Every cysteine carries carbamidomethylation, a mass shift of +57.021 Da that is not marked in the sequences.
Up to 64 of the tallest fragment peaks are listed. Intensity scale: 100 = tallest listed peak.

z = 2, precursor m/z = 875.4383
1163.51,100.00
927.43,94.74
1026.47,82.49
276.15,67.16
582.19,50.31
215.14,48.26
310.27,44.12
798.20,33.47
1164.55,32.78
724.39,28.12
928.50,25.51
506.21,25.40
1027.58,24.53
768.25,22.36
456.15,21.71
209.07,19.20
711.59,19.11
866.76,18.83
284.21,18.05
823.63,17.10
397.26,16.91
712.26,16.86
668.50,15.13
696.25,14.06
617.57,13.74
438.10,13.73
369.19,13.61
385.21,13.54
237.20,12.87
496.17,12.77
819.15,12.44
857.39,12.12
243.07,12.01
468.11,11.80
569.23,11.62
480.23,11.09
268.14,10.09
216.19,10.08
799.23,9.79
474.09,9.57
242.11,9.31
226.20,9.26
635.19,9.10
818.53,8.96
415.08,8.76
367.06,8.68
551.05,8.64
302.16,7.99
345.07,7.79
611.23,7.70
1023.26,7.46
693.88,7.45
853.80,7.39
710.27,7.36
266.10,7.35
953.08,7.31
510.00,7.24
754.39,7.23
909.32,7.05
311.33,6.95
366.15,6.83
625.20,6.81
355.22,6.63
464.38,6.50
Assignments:
276.15 y2+
506.21 y4+
635.19 y5+
798.20 y6+
927.43 y7+
464.38 y7++
1026.47 y8+
1163.51 y9+
582.19 y9++
668.50 y11++
819.15 y14++
215.14 b2+
724.39 b7+
909.32 y7-H2O+
310.27 b3-H2O+
397.26 b4-H2O+
569.23 b6-H2O+
799.23 y6+ 13C
928.50 y7+ 13C
1027.58 y8+ 13C
1164.55 y9+ 13C
Candidate sequences:
- ITISTAHVEYETETR	99%
Chemical formula: C75H120N20O28 | Error: +2.3 ppm | Share of listed intensity explained: 60% | Bond coverage: 10 of 14 | Source protein: Elongation factor Tu (tuf, P33166) | Location: 62-76 | Species: Bacillus subtilis | Observed mass: 1748.862 Da | Specificity: one end was not made by the enzyme

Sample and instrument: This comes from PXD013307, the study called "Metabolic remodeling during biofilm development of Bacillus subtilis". The sample was prepared from Bacillus subtilis subsp. subtilis NCIB 3610 = ATCC 6051 = DSM 10. The sample: strain: NCIB 3610; material: pellicle biofilm cells; time: 32 h. The protease here was trypsin. MS/MS fragmentation: HCD. Expect fragment mass errors of up to 0.5 m/z.